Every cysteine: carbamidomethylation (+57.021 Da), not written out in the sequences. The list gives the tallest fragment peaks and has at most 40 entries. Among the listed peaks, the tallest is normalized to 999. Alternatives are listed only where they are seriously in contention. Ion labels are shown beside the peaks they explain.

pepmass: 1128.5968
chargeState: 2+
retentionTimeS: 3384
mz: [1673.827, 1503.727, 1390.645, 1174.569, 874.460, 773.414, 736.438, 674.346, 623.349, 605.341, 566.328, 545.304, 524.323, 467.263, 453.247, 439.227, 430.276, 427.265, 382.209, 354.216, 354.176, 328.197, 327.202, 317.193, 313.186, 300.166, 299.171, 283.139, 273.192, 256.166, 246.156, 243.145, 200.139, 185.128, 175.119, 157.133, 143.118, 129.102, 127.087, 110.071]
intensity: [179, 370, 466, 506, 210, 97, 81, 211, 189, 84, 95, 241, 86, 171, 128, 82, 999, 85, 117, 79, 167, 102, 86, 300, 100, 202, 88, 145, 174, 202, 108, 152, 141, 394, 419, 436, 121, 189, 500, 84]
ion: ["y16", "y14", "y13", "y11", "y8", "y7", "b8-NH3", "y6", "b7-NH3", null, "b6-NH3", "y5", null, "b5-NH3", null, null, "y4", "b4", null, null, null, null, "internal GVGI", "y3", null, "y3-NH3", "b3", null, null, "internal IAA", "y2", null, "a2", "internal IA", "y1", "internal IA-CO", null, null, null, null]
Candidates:
* [Carbamyl]-AIAKGVGIISEGNETVEDIAAR: fairly confident
* AIAK[Carbamyl]GVGIISEGNETVEDIAAR: doubtful
The site of the modification is ambiguous.
Modified residues: carbamylation on the N-terminus | Theoretical neutral mass: 2255.1757 Da | Precursor mass error: +1.5 ppm | Cleavages seen: 14 of 21 | Order not fixed by the main ion series: A1-A3, G5-V6, G7-I8, S10-E11, G12-E14

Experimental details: The sample was prepared from Homo sapiens. The sample: clinical group: histologically normal; time: adult; material: CD4+ T cells; extract: SDS-PAGE gel protein fractionation; method: gel fractionation, LTQ Orbitrap Velos; fraction: 34. The digest was prepared with trypsin. The experiment used HCD for fragmentation.